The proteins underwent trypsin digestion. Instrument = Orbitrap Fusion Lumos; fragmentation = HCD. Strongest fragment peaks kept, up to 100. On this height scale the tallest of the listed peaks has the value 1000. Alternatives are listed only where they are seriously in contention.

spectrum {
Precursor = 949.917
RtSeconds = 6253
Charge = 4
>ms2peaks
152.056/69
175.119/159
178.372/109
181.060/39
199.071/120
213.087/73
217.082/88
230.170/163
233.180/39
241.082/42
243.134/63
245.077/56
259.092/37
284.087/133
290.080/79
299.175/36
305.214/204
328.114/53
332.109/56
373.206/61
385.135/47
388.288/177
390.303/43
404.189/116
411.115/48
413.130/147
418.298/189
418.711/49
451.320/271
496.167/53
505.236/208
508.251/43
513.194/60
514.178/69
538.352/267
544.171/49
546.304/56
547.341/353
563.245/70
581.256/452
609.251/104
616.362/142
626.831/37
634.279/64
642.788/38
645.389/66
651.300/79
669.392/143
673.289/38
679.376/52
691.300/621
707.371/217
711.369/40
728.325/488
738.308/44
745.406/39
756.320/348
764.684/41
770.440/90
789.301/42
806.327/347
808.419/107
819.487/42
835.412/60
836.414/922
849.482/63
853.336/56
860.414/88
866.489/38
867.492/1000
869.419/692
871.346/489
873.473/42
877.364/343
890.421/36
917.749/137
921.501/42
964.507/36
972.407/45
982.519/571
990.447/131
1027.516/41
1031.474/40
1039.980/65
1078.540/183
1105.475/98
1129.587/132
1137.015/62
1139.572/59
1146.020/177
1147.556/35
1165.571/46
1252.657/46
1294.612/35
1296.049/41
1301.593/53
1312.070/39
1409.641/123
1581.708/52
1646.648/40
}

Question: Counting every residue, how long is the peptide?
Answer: It has 29 residues.

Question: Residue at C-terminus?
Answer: R, arginine.

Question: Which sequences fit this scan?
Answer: [+304.2071]-LEC[+57.0215]ELESEDPDK[+304.2071]GGNES[+79.9663]DDLANGETGGDR
Probability: 99%

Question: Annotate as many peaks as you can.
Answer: 175.119 [y1], 404.189 [y4], 505.236 [y5], 634.279 [y6], 691.300 [y7], 418.298 [b1], 547.341 [b2], 707.371 [b3], 836.414 [b4], 1078.540 [b6], 1165.571 [b7], 1294.612 [b8], 1409.641 [b9], 1027.516 [b12++], 673.289 [y7-H2O], 1147.556 [b7-H2O], 390.303 [a1], 679.376 [a3], 808.419 [a4], 328.114 [int DPD], 332.109 [int SED], 645.389 [int PDK[+304.2071]], 873.473 [int PDK[+304.2071]GGN], 305.214 [intact tag]

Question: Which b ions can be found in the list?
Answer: b1, b2, b3, b4, b6, b7, b8, b9 and b12.

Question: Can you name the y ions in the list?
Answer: y1, y4, y5, y6 and y7.